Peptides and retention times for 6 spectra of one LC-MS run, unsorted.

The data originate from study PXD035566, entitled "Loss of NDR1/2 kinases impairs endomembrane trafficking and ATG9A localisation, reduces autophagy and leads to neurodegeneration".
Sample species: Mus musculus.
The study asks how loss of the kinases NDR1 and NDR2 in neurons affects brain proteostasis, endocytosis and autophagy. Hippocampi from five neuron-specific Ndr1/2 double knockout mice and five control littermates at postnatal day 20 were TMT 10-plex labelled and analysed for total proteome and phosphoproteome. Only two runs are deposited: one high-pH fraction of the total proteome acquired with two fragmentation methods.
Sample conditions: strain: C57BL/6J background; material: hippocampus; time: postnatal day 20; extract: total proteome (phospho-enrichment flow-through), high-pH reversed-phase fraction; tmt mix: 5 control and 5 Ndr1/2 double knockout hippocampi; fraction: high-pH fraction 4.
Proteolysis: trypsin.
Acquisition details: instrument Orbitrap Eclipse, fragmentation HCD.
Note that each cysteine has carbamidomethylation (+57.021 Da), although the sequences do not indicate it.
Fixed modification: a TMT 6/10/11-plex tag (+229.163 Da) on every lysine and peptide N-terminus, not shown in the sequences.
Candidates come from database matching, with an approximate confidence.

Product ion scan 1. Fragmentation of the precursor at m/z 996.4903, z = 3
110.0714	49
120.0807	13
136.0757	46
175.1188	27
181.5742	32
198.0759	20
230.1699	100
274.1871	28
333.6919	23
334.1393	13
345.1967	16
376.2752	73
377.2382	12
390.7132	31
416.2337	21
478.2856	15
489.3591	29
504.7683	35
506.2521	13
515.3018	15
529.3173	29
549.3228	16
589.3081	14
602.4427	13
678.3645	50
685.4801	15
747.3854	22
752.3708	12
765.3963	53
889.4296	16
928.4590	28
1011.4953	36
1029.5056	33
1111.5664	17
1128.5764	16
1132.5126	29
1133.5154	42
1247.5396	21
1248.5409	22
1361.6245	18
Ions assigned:
175.1188	y1
274.1871	y2
589.3081	y4
752.3708	y5
889.4296	y6
1132.5126	y9
1247.5396	y10
377.2382	b1
478.2856	b2
549.3228	b3
678.3645	b4
765.3963	b5
928.4590	b6
1029.5056	b7
1128.5764	b8
747.3854	b5-H2O
1011.4953	b7-H2O
110.0714	imm H
120.0807	imm F
136.0757	imm Y
230.1699	cleaved tag
1248.5409	y10 13C
Best candidate: FTAESYTVLGDTLIDGGEHYWEVR (near certain)
Recorded at 151.2 min

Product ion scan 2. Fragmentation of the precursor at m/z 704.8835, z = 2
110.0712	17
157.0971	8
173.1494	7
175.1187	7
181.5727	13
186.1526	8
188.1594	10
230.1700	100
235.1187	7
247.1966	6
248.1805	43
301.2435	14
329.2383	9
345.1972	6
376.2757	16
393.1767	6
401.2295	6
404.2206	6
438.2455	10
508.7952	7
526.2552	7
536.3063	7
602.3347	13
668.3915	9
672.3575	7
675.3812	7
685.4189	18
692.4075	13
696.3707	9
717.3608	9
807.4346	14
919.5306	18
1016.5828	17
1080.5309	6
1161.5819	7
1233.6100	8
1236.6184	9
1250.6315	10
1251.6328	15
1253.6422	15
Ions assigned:
376.2757	y1
536.3063	y2
692.4075	y3
807.4346	y4
404.2206	y4^2
1080.5309	y7
329.2383	b1
602.3347	b4
717.3608	b5
675.3812	y3-NH3
301.2435	a1
696.3707	precursor-NH3^2
230.1700	cleaved tag
Best candidate: VSADDRCK (near certain)
Recorded at 27.6 min

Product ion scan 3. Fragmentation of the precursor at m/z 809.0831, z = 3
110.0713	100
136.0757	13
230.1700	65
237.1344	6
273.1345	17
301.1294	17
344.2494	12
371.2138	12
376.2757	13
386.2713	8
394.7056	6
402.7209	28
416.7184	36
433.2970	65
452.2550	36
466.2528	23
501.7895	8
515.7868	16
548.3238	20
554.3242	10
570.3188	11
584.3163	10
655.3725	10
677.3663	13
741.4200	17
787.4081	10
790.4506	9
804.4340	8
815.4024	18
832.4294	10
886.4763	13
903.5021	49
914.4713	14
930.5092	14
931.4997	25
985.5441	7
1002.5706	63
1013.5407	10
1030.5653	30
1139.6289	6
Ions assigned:
376.2757	y1
433.2970	y2
548.3238	y3
677.3663	y4
790.4506	y5
386.2713	b1
832.4294	b5
416.7184	b5^2
931.4997	b6
466.2528	b6^2
1030.5653	b7
515.7868	b7^2
584.3163	b8^2
930.5092	y7-CH4SO
554.3242	b3-NH3
655.3725	b4-NH3
815.4024	b5-NH3
914.4713	b6-NH3
1013.5407	b7-NH3
804.4340	a5
903.5021	a6
1002.5706	a7
237.1344	internal VH
273.1345	internal HY-CO
301.1294	internal HY
110.0713	imm H
136.0757	imm Y
230.1700	cleaved tag
Best candidate: RGQTCVVHYTGM(ox)LEDGK (near certain)
Recorded at 46.8 min

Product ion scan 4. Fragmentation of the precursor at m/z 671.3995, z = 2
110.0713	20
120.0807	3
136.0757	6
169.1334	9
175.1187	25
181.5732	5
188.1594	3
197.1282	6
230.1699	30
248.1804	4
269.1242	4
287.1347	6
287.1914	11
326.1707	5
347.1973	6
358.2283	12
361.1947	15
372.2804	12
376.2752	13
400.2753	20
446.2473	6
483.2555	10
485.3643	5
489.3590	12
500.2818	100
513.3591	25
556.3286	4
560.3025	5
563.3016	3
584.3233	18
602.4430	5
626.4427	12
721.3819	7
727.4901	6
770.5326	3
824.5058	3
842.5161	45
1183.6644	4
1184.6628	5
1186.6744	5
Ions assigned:
175.1187	y1
500.2818	y4
287.1914	b1
400.2753	b2
513.3591	b3
626.4427	b4
727.4901	b5
842.5161	b6
287.1347	y2-NH3
483.2555	y4-NH3
824.5058	b6-H2O
372.2804	a2
485.3643	a3
169.1334	internal PV-CO
197.1282	internal PV
326.1707	internal PVE
230.1699	cleaved tag
Best candidate: GLLLTDPVER (near certain)
Recorded at 93.9 min

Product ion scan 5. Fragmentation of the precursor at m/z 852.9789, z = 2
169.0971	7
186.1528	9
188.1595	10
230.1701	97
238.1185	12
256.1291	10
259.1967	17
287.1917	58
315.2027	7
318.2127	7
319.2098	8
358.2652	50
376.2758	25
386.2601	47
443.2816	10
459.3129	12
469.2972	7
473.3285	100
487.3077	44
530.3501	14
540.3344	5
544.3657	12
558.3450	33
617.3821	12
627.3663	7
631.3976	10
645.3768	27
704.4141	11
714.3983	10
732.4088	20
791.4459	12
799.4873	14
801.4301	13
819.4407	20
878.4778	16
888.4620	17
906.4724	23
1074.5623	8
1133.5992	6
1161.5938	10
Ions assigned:
376.2758	y1
473.3285	y2
544.3657	y3
631.3976	y4
799.4873	y6
287.1917	b1
386.2601	b2
487.3077	b3
558.3450	b4
645.3768	b5
732.4088	b6
819.4407	b7
906.4724	b8
1074.5623	b10
1161.5938	b11
469.2972	b3-H2O
540.3344	b4-H2O
627.3663	b5-H2O
714.3983	b6-H2O
801.4301	b7-H2O
888.4620	b8-H2O
259.1967	a1
358.2652	a2
459.3129	a3
530.3501	a4
617.3821	a5
704.4141	a6
791.4459	a7
878.4778	a8
1133.5992	a11
169.0971	internal PA
238.1185	internal SPA-H2O
256.1291	internal SPA
230.1701	cleaved tag
Best candidate: GVTASSSSPASAPK (near certain)
Recorded at 38.5 min

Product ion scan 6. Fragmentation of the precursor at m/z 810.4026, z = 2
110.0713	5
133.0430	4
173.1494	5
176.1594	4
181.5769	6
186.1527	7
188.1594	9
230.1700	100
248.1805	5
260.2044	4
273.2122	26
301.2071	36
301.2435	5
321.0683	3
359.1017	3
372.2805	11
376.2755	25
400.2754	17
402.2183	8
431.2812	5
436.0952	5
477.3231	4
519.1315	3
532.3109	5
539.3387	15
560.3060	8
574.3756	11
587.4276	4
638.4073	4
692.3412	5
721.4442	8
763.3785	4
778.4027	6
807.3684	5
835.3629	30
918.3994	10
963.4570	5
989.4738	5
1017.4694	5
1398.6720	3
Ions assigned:
376.2755	y1
539.3387	y2
638.4073	y3
301.2071	b1
400.2754	b2
560.3060	b3
835.3629	b5
721.4442	y4-CH4SO
918.3994	b6-CH4SO
1017.4694	b7-CH4SO
273.2122	a1
372.2805	a2
532.3109	a3
807.3684	a5
778.4027	precursor-CH4SO^2
321.0683	internal CC
436.0952	internal CCD
133.0430	imm C(cam)
230.1700	cleaved tag
Best candidate: AVCCDM(ox)VYK (near certain)
Recorded at 53.7 min